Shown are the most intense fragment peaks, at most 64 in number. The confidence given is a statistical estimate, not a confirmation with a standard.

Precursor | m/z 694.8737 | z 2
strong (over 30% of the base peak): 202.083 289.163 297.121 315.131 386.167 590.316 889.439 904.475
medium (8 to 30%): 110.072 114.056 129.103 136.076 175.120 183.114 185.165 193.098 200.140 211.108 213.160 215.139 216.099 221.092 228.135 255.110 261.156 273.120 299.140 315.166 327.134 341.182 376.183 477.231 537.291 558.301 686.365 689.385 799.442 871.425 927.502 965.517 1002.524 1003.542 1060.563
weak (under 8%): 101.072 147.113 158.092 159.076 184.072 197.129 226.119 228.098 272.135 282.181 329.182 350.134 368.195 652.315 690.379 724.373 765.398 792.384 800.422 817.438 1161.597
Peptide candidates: {"LNTGVSQVLTDGGK": "99%"}
Molecular formula: C58H101N17O22
Intensity explained: 31%
Bond coverage: 11 of 13
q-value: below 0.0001
From protein: Phytoene desaturase (al-1, P21334)
Protein's organism: Neurospora crassa
What each peak is: immonium Q (101.072), y1-H2O (129.103), y1 (147.113), a2 (200.140), b2-NH3 (211.108), b2 (228.135), internal NTG-H2O (255.110), y3 (261.156), internal NTG (273.120), internal VSQ (315.166), b3 (329.182), b4-H2O (368.195), y4 (376.183), y5 (477.231), y6 (590.316), prec-NH3²⁺ (686.365), y7 (689.385), y8-NH3 (800.422), y8 (817.438), y9 (904.475), y10 (1003.542), y11 (1060.563)

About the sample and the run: Species sampled: Neurospora crassa. Sample conditions: strain: FGSC 2489; genotype: wild type; medium: Vogel's salts, pre-grown on 2% sucrose; treatment: D-xylose; dose: 2 mM; time: 2 minute. The proteins underwent trypsin digestion. The measurements were made on Q Exactive.